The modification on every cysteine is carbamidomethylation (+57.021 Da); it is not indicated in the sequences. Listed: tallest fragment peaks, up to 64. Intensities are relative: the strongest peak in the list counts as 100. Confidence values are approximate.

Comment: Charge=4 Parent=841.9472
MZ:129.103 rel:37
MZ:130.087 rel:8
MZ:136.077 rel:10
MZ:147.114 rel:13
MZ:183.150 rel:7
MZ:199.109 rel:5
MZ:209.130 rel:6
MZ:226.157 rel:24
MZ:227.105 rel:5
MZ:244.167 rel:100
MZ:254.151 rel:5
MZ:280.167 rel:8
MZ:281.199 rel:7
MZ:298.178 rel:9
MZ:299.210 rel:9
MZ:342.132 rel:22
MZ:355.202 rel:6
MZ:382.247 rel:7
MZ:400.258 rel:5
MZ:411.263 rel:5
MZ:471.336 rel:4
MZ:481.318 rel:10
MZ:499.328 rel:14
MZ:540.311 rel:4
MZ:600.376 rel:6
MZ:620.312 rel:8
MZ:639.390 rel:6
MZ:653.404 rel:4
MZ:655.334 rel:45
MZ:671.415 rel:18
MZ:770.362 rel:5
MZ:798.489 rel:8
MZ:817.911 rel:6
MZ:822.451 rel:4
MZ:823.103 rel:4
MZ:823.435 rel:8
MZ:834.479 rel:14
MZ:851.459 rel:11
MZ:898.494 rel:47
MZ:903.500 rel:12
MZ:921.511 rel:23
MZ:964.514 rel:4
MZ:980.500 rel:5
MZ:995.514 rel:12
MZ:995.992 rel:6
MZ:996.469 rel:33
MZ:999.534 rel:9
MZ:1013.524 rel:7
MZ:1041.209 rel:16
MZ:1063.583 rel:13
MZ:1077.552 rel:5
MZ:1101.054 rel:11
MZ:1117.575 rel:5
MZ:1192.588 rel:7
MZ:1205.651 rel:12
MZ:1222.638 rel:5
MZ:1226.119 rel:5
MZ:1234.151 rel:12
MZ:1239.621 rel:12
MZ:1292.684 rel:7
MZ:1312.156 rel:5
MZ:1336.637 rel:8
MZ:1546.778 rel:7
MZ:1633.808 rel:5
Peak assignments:
147.114 → y1 +K
244.167 → y2 +P
898.494 → y8
1013.524 → y9 +D
1239.621 → y11 +PE
620.312 → y11^2
1117.575 → y20^2
1222.638 → y22^2 +PL
299.210 → b3 +KGI
400.258 → b4 +T
499.328 → b5 +V
600.376 → b6 +T
671.415 → b7 +A
834.479 → b8 +Y
921.511 → b9 +S
822.451 → b16^2
999.534 → b19^2 +PWA
1063.583 → b20^2 +K
1234.151 → b23^2 +PED
823.103 → b23^3
1041.209 → b29^3
129.103 → y1-H2O
130.087 → y1-NH3
226.157 → y2-H2O
995.514 → y9-H2O
281.199 → b3-H2O
382.247 → b4-H2O
481.318 → b5-H2O
653.404 → b7-H2O
903.500 → b9-H2O
471.336 → a5
199.109 → int PE-CO
227.105 → int PE
280.167 → int SPL-H2O
298.178 → int SPL
342.132 → int PED
355.202 → int KPE
411.263 → int PSLL
540.311 → int PSLLE
655.334 → int PSLLED
136.077 → Y immonium
823.435 → b23^3+i
First choice: KGITVTAYSPLGSPDRPWAKPEDPSLLEDPK
Estimated confidence: confident, 99%
Mass error: +7.3 ppm
Explained intensity: 78%
Cleavages seen: 15 of 30
Neutral mass: 3363.760 Da
Residues whose order the peaks leave open: K1-I3, P10-L11, G12-R16, P17-A19, P21-E22, P24-D29

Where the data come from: The sample originates from Homo sapiens. Note that fragmentation was by HCD.